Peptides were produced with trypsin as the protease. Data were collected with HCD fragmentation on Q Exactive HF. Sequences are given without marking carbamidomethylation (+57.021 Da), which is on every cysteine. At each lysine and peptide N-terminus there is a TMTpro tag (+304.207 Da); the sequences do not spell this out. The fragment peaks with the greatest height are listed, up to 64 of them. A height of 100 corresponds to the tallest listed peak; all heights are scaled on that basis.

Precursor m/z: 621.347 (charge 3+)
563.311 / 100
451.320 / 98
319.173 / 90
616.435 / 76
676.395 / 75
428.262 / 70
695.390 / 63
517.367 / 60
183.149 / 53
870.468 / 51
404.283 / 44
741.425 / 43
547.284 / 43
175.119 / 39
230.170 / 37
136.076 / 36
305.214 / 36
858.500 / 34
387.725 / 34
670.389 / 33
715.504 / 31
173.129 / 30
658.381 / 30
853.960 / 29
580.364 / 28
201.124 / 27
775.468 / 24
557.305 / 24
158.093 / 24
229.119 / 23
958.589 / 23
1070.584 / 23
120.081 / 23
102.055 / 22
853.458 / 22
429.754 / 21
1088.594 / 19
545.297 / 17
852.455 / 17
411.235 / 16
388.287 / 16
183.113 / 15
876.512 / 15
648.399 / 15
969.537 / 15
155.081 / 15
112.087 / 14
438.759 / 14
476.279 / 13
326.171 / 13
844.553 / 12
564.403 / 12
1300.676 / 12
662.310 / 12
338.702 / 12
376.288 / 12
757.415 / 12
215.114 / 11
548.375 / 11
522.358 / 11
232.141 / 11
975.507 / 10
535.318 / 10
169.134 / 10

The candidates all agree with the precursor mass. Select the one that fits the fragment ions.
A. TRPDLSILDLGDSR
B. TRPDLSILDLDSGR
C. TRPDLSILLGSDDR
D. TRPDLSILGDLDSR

Candidate B: TRPDLSILDLDSGR.

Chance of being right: 0.99
Peak annotations: 112.087 -> imm(R-NH3) | 158.093 -> y1-NH3 | 175.119 -> y1 | 215.114 -> y2-NH3 | 232.141 -> y2 | 305.214 -> whole tag | 319.173 -> y3 | 326.171 -> int PDL | 387.725 -> b4++ | 535.318 -> b7-H2O++ | 547.284 -> y5 | 658.381 -> b9++ | 662.310 -> y6 | 757.415 -> b4-NH3 | 870.468 -> y8-H2O | 975.507 -> y9 | 1070.584 -> y10-H2O | 1088.594 -> y10 | 1300.676 -> y12